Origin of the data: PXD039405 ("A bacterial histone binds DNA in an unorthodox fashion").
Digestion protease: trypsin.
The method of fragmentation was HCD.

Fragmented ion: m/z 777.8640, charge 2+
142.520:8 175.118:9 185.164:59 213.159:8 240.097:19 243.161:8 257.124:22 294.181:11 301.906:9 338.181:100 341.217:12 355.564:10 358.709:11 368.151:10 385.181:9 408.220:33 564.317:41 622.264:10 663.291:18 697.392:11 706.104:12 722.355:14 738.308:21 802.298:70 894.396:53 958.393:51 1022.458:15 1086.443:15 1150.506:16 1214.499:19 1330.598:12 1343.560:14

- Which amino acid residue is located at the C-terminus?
  Arginine, symbol R.

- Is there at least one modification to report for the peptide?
  Yes, oxidation on M9.

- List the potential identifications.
  VIQQQGVSM[+15.9949]DDYR, probability 99%

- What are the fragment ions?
  175.118 -> y1+, 338.181 -> y2+, 802.298 -> y6+, 958.393 -> y8+, 1086.443 -> y9+, 1214.499 -> y10+, 213.159 -> b2+, 341.217 -> b3+, 894.396 -> y8-CH4SO+, 1150.506 -> y10-CH4SO+, 185.164 -> a2+, 257.124 -> internal QQ, 385.181 -> internal QQQ